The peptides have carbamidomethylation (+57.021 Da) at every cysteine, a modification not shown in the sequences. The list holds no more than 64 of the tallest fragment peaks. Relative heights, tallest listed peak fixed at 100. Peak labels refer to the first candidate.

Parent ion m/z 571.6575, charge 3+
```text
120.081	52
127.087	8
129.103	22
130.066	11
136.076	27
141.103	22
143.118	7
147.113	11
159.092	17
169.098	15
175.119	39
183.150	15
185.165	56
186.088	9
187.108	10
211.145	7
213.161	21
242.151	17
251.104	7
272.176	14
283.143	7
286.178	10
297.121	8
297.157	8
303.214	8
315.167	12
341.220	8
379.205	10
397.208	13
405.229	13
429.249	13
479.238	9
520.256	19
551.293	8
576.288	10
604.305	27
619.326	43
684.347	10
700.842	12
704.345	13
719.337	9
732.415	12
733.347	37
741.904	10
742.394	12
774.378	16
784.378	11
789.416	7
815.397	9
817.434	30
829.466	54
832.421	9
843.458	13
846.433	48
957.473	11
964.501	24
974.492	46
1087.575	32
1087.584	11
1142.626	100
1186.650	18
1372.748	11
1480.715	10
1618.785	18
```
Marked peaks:
ion	m/z
y1	175.119
a2	185.165
b2	213.161
int. SVV	286.178
int. QSV-H2O	297.157
y2	303.214
int. QSV	315.167
b3	341.220
y8-NH3 2+	479.238
y5	604.305
y6	733.347
y13-H2O 2+	741.904
y13-NH3 2+	742.394
y7	846.433
y8-NH3	957.473
y8	974.492
y9	1087.575
y10	1186.650
y12	1372.748
Leading candidate: VLQSVVIQIEGDEKR (confidence 99%)
Share of listed intensity explained: 35%
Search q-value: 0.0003
Protein match: Na(+)-translocating NADH-quinone reductase subunit A (nqrA, A0ABD0BWK9)
Order not shown by the fragments: V1-L2, S4-V5, G11-E13

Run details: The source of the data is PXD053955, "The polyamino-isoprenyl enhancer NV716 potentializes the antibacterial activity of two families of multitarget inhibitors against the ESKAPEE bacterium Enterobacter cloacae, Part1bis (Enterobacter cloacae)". Sampled organism(s): Enterobacter cloacae. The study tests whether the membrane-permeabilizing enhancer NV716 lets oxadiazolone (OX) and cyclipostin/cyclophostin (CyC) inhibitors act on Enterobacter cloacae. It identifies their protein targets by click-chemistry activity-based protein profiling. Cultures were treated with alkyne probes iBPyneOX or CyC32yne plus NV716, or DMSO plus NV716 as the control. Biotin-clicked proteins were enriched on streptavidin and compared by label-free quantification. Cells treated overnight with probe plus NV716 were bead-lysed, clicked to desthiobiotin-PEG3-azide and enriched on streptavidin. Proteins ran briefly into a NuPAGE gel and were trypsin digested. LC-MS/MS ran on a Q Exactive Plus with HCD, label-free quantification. Digestion was done with trypsin. Acquisition instrument: Q Exactive Plus. Multiply charged fragments may be listed at their singly charged m/z, since the data were charge-deconvoluted.